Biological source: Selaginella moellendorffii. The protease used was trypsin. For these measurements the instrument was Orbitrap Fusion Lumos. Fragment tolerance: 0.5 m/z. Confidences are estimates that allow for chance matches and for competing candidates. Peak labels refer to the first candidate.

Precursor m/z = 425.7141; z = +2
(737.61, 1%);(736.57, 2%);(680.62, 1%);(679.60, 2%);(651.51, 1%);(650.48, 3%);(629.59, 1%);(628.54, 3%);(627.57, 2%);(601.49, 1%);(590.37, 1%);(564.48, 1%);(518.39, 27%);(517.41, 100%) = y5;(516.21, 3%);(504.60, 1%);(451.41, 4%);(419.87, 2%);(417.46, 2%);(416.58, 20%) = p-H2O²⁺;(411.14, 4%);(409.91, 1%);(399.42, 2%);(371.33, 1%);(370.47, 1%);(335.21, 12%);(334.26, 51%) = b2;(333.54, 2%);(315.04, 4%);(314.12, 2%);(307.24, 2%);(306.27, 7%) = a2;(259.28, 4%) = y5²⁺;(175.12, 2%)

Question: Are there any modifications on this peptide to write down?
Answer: The answer is no.

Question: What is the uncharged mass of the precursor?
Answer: It comes to 849.414 Da, via (m/z − 1.00728) × 2.

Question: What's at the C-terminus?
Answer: Arginine [R].

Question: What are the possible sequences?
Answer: FWPSTGR
Match confidence: highly likely

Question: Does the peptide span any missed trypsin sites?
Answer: The peptide contains none.